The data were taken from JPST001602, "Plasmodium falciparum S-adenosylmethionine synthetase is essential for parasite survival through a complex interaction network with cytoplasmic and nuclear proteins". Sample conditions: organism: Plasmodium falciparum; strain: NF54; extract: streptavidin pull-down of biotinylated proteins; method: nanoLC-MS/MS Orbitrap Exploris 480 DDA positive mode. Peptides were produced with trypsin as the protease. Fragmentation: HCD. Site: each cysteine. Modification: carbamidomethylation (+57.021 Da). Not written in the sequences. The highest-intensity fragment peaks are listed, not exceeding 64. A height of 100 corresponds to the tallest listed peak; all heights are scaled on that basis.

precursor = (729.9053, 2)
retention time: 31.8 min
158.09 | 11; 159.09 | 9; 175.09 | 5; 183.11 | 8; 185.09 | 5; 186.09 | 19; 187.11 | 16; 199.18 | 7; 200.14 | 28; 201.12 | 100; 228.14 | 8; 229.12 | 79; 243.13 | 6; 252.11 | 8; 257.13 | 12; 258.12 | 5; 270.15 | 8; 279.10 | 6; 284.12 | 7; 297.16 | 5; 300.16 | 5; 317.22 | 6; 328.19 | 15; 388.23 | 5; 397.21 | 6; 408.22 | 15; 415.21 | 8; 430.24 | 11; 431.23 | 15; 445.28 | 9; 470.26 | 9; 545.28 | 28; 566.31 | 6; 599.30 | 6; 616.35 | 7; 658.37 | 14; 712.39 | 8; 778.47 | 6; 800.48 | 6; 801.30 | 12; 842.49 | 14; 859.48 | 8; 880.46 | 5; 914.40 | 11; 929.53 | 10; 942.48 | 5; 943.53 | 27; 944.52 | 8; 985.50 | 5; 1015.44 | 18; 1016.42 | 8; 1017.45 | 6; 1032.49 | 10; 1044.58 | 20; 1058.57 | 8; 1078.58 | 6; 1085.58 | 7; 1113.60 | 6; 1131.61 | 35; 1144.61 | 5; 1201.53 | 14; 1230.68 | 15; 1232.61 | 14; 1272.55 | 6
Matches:
  DIVSTTIALHNFK, secure, 99%
Modifications: none | Elemental formula: C66H107N17O20 | Calculated monoisotopic mass: 1457.7878 Da | Precursor mass error: +5.6 ppm | Intensity explained: 51% | Cleavages seen: 8 of 12 | Order not fixed by the main ion series: D1-I2, I7-A8, N11-K13
Fragment assignments: a2 (201.12) | b2 (229.12) | y10 (1131.61) | y4 (545.28) | y8 (943.53) | y9 (1044.58) | internal-VS (187.11) | b3 (328.19) | y3 (408.22) | y11 (1230.68) | y5 (658.37) | y7 (842.49) | internal-HN (252.11) | b7-18 (712.39) | y10^2 (566.31) | y10-18 (1113.60) | b6-18 (599.30) | b4-18 (397.21)
Probably co-isolated: LDATEEELIQAVK (2+, m/z 729.89): b3 (300.16) | y3 (317.22) | y4 (445.28) | y7 (800.48) | y8 (929.53) | y9 (1058.57)